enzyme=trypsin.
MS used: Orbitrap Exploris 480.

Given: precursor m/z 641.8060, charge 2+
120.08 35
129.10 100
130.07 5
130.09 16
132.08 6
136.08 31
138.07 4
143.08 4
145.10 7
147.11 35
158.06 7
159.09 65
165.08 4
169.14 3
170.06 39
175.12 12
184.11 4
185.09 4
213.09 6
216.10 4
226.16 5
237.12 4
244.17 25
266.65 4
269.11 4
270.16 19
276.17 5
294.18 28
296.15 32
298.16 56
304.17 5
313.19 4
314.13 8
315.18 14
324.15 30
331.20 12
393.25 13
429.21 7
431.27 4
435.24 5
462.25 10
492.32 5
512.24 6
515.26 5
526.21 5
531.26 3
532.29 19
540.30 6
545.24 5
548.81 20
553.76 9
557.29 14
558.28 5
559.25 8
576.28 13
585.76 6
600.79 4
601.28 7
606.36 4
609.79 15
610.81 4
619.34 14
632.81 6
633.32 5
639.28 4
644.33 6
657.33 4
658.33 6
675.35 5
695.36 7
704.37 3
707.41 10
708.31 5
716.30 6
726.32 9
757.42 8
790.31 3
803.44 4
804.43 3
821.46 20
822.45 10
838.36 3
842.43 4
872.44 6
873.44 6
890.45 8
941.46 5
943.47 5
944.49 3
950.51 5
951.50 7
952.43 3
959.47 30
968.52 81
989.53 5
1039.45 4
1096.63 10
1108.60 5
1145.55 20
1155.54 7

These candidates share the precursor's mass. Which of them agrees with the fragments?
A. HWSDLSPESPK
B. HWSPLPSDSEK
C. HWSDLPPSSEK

A
b and y ions matched: 15 for A, 5 for B and 9 for C.

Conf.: 0.99
Assignments: 129.10: y1-H2O; 130.09: y1-NH3; 147.11: y1; 159.09: imm. W; 226.16: y2-H2O; 244.17: y2; 296.15: a2; 313.19: y3-H2O; 314.13: SPE internal; 324.15: b2; 331.20: y3; 526.21: b4; 557.29: y5; 632.81: p-H2O++; 639.28: b5; 644.33: y6; 708.31: b6-H2O; 726.32: b6; 757.42: y7; 872.44: y8; 941.46: y9-H2O; 952.43: b8; 959.47: y9; 1039.45: b9; 1145.55: y10